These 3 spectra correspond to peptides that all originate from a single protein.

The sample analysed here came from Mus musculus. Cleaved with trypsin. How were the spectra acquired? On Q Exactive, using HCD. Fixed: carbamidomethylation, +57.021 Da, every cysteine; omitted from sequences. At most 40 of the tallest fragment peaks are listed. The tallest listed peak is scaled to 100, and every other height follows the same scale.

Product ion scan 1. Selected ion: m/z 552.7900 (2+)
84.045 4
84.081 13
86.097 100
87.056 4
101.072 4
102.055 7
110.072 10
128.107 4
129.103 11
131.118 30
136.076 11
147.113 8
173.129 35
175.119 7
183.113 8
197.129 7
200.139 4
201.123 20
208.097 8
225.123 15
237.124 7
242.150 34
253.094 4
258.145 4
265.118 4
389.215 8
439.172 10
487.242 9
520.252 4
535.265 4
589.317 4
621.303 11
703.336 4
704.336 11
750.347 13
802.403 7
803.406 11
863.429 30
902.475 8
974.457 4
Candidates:
* LQLETMNQK | confident
Labelled peaks: 84.045 immonium E-H2O | 84.081 immonium K-NH3 | 86.097 immonium L/I | 87.056 immonium N | 101.072 immonium Q | 102.055 immonium E | 129.103 y1-H2O | 147.113 y1 | 225.123 b2-NH3 | 242.150 b2 | 258.145 y2-NH3 | 389.215 y3 | 487.242 y8-H2O^2 | 520.252 y4 | 621.303 y5 | 750.347 y6 | 863.429 y7 | 974.457 y8-NH3

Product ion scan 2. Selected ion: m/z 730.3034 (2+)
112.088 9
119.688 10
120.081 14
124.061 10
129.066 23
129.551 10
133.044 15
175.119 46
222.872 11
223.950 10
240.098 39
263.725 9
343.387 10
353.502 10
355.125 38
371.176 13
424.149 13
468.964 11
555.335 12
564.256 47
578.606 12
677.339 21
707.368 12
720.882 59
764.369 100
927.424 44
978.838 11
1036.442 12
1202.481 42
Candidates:
* EQDCYSLCQTR | confident
Labelled peaks: 112.088 immonium R-NH3 | 133.044 immonium C(cam) | 175.119 y1 | 240.098 b2-H2O | 355.125 b3-H2O | 564.256 y4 | 677.339 y5 | 764.369 y6 | 927.424 y7 | 1202.481 y9

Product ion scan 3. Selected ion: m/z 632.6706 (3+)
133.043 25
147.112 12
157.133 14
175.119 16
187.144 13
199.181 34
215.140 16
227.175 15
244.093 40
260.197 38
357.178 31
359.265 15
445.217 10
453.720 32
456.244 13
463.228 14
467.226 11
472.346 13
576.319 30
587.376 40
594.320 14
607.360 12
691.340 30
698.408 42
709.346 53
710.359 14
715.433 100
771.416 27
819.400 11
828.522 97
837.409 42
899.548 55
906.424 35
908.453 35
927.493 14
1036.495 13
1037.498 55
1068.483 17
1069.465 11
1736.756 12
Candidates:
* ELHTLDQCAIQDIVLK | confident
Labelled peaks: 133.043 immonium C(cam) | 147.112 y1 | 215.140 a2 | 244.093 internal DQ | 260.197 y2 | 357.178 internal LDQ | 359.265 y3 | 456.244 internal QDIV | 463.228 b4-H2O | 467.226 internal HTLD | 472.346 y4 | 576.319 b5-H2O | 587.376 y5 | 594.320 b5 | 691.340 b6-H2O | 698.408 y6-NH3 | 709.346 b6 | 715.433 y6 | 819.400 b7-H2O | 828.522 y7 | 837.409 b7 | 899.548 y8 | 1068.483 b9

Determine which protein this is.
Nesprin-2 (Syne2, Q6ZWQ0).